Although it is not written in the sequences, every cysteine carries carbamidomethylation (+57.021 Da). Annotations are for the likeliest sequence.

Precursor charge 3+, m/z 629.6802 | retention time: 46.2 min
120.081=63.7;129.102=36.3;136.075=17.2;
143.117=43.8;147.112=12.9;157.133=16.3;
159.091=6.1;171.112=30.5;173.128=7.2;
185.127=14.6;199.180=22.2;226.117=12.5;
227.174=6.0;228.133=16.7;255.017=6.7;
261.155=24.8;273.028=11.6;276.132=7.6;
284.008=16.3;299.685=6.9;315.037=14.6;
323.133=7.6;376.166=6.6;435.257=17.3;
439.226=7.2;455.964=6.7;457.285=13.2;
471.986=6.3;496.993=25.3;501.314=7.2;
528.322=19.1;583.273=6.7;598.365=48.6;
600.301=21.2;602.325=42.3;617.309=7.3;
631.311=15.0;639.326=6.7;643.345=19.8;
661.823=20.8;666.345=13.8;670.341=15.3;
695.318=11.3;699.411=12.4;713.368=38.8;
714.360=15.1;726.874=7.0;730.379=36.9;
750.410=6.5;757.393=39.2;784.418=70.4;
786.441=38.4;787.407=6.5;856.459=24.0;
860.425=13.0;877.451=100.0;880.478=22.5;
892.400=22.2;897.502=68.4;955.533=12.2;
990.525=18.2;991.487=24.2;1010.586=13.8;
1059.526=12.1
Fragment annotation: 147.112 y1, 261.155 y2, 602.325 y5, 730.379 y6, 877.451 y7, 439.226 y7++, 990.525 y8, 185.127 b2, 784.418 b7, 897.502 b8, 1010.586 b9, 757.393 b13++, 129.102 y1-H2O, 860.425 y7-NH3, 880.478 b8-NH3, 157.133 a2, 199.180 internal LL-CO, 227.174 internal LL, 228.133 internal NL, 276.132 internal FQ, 120.081 immonium F
Rank 1: ALLKEDNLLFQNNLNK
Confidence: 0.99
Mods: none
Theoretical neutral mass: 1886.0262 Da
Mass error: -3.9 ppm
Matched intensity: 49%
Cleavages seen: 9 of 15
Protein's organism: Homo sapiens
Precursor neutral mass: 1886.019 Da

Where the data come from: The sample was sourced from Homo sapiens. Fragmentation by HCD.